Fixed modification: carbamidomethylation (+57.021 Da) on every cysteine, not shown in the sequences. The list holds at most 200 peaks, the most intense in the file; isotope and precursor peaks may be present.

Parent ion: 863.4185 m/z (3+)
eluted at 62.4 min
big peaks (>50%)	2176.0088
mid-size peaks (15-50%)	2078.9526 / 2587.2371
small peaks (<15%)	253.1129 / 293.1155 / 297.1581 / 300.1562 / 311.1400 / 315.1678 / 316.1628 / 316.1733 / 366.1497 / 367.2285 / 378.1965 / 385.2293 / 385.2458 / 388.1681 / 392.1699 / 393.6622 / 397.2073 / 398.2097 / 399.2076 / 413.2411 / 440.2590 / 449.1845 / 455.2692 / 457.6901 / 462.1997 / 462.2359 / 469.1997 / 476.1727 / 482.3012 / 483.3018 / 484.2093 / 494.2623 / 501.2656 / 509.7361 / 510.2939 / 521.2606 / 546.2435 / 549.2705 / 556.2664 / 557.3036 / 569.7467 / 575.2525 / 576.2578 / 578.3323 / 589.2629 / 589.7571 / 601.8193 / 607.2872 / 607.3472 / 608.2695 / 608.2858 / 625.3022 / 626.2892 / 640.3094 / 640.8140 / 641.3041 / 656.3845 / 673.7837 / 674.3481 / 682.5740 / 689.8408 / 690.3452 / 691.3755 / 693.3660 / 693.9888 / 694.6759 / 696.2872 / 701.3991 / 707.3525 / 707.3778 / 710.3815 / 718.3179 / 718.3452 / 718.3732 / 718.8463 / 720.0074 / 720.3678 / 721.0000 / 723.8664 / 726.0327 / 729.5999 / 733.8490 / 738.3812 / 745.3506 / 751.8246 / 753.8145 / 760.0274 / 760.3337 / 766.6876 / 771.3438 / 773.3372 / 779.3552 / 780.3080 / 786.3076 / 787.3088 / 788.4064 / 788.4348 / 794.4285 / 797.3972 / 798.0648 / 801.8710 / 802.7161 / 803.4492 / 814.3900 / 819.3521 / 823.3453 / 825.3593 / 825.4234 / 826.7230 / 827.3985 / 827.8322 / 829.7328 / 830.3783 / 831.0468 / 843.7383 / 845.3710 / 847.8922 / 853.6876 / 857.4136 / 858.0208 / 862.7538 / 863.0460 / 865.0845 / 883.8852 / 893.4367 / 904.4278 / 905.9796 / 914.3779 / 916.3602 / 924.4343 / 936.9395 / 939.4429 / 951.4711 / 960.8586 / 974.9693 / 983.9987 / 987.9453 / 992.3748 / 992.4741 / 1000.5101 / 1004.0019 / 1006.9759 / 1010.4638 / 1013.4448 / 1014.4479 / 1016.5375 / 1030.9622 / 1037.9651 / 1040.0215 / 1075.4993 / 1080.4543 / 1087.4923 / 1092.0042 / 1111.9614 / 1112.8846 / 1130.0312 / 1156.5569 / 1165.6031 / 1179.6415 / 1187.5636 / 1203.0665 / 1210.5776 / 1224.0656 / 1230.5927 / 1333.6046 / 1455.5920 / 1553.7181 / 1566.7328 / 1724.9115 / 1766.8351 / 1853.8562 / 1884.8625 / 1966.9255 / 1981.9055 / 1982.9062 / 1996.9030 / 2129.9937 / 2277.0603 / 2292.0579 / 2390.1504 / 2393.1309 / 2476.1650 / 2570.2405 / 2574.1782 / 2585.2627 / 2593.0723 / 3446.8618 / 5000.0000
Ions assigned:
- 300.1562: b3
- 385.2458: a4
- 388.1681: internal VQC
- 392.1699: y3
- 393.6622: y6(2+)
- 397.2073: internal ADLP
- 398.2097: internal ADLP 13C
- 413.2411: b4
- 457.6901: y7(2+)
- 482.3012: a5
- 483.3018: a5 13C
- 510.2939: b5
- 607.3472: b6
- 626.2892: y5
- 751.8246: y12(2+)
- 786.3076: y6
- 787.3088: y6 13C
- 857.4136: precursor-H2O(3+)
- 914.3779: y7
- 1013.4448: y8
- 1014.4479: y8 13C
- 1884.8625: y16
- 1981.9055: y17
- 1982.9062: y17 13C
- 2078.9526: y18
- 2176.0088: y19
ID: LADLPPPPVSVNPDYVQCPHCGR
Match confidence: very likely
PTMs: only the fixed ones | Chemical formula: C113H174N32O34S2 | Calculated monoisotopic mass: 2587.2312 Da | Matched intensity: 54% | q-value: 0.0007 | Protein: C2HC/C3H-type domain-containing protein (XAT740_LOCUS52355, A0A816DIS0) | Order taken from the database: L1-D3, P8-V11, N12-Y15, P19-H20, C21-R23
Apparently also in the isolation window: NSIFYLSEAMGVAQHHDAVSGTEK (3+), giving b3 315.1678, b4 462.2359, y5 521.2606, b5 625.3022, b6 738.3812, y15 1566.7328, y18 1853.8562, y19 1966.9255, y20 2129.9937, y21 2277.0603, y22 2390.1504

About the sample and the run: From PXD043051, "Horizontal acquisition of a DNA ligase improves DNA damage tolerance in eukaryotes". The specimen is from Adineta vaga. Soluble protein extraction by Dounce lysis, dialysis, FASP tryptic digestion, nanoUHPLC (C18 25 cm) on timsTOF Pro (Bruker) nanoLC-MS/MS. Sample details: material: whole animal soluble protein extract. Enzyme used for proteolysis: trypsin. Instrument: timsTOF Pro.